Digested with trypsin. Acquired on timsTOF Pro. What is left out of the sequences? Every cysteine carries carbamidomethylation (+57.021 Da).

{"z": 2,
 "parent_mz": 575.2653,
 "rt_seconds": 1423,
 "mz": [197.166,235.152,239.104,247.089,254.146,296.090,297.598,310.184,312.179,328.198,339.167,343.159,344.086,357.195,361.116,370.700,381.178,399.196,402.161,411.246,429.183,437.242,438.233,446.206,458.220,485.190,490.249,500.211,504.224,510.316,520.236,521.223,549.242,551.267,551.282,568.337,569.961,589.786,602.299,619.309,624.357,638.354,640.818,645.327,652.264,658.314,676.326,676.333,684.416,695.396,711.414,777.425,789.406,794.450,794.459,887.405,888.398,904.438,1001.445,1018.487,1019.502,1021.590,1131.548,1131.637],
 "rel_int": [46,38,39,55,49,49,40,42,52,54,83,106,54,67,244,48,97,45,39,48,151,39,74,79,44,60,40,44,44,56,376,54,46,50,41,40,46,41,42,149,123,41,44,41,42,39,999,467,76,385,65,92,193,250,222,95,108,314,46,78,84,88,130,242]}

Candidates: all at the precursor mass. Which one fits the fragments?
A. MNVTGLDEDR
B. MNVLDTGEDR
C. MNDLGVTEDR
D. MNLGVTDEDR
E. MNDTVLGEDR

C fits best. Matches among the b and y ions: 3 for A, 2 for B, 7 for C, 2 for D and 4 for E.

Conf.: 0.99
Peaks accounted for: 676.326 [y6+] | 520.236 [y4+] | 904.438 [y8+] | 361.116 [b3+] | 789.406 [y7+] | 619.309 [y5+] | 343.159 [int NDL] | 887.405 [y8-NH3+] | 1018.487 [y9+] | 344.086 [b3-NH3+] | 1001.445 [y9-NH3+] | 402.161 [y3-NH3+] | 658.314 [y6-H2O+]